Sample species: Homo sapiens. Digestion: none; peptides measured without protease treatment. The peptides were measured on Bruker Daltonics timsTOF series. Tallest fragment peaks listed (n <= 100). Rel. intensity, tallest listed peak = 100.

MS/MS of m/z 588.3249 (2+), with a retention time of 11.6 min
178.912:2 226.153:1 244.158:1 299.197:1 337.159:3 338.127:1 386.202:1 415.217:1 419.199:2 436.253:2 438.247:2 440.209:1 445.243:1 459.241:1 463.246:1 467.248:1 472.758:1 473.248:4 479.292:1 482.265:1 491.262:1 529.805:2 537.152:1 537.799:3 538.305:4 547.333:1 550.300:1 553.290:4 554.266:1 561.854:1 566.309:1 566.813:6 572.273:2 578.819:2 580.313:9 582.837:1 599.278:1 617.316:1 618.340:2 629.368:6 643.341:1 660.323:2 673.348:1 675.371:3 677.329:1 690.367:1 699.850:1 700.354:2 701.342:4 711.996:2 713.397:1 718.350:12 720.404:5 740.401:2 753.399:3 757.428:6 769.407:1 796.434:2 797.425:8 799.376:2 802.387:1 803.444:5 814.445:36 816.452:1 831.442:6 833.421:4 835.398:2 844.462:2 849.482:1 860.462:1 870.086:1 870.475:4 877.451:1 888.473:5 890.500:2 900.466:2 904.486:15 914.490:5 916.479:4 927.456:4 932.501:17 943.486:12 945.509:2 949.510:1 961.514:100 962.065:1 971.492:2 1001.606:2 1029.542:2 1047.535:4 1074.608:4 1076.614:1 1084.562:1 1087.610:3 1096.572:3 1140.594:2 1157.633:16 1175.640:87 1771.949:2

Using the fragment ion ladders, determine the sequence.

For precursor m/z 588.3249 and charge 2+: neutral mass 1174.635 Da.

Take water plus a proton (19.018) as the start and read the y series from the C-terminus:
y 629.368: +610.350 = an open gap
y 757.428: +128.060 = Q
y 814.445: +57.017 = G
y 961.514: +147.069 = F
y 1074.608: +113.094 = L/I
The last y ion falls 101.03 short of MH+, which corresponds to T

The b series is read from the N-terminus and starts from a proton (1.007):
b 831.442: +830.435 = an open gap
b 932.501: +101.059 = T
b 1029.542: +97.041 = P
The gap from the last b ion to the whole peptide (MH+, less water) is 128.09, which corresponds to K

Joining the ladders at b 831.442 and y 629.368: 284.16 = possibly Q + R (order not shown)

What the steps support is TLFGQ{284.16}TPK; they leave the rest open. Any L could be I.

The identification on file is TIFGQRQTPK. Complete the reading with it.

284.16 Da is RQ, whose residues add up to 284.160.
Total: 1174.646 Da calculated, 1174.635 Da from the precursor.

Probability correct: 0.99
Fragment assignments:
226.153: y2-18
537.799: y9^2+
629.368: y5
740.401: y6-17
757.428: y6
796.434: y7-18
797.425: y7-17
803.444: a7
814.445: y7
831.442: b7
904.486: a8
914.490: b8-18
932.501: b8
961.514: y8
1029.542: b9
1074.608: y9
1175.640: precursor